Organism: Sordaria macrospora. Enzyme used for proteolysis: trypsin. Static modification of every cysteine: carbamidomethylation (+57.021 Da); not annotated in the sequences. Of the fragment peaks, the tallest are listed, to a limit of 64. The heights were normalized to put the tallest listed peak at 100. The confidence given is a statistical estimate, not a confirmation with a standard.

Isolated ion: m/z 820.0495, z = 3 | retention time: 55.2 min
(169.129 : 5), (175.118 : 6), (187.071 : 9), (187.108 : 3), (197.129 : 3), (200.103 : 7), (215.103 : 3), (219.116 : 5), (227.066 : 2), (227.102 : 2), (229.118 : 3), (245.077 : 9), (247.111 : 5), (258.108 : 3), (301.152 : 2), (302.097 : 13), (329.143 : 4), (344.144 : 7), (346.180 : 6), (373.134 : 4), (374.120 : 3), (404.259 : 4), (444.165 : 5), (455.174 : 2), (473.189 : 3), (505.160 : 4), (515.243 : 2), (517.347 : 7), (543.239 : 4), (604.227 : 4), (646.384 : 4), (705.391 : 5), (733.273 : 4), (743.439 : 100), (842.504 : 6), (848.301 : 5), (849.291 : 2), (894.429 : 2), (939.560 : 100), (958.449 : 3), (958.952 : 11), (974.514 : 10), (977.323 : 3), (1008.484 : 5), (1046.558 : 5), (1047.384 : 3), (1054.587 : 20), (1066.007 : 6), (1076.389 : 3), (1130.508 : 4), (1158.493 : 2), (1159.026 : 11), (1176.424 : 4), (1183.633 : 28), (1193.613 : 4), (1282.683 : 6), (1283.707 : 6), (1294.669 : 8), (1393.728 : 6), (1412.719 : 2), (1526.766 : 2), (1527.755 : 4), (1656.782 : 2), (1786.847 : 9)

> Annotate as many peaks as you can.
y1 +R: 175.118
y3 +TK: 404.259
y4 +L: 517.347
y5 +E: 646.384
y6 +P: 743.439
y7 +V: 842.504
y8 +P: 939.560
y9 +D: 1054.587
y10 +E: 1183.633
y11 +V: 1282.683
y13 +DE: 1526.766
y15 +ME: 1786.847
y16^2 +E: 958.449
b3 +AAG: 200.103
b4 +E: 329.143
b5 +D: 444.165
b6 +V: 543.239
b10: 1047.384
b11 +E: 1176.424
y12-H2O: 1393.728
a4: 301.152
a6: 515.243
internal GE: 187.071
internal DV-CO: 187.108
internal PV: 197.129
internal DV: 215.103
internal ED-H2O: 227.066
internal PE: 227.102
internal VE: 229.118
internal ED: 245.077
internal AGE: 258.108
internal GED: 302.097
internal EDV: 344.144
internal AGED: 373.134
internal EDE: 374.120
internal EDVE: 473.189
internal EMED: 505.160

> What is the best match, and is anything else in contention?
AAGEDVEMEDEVEDPVPELTKR
Confidence: firm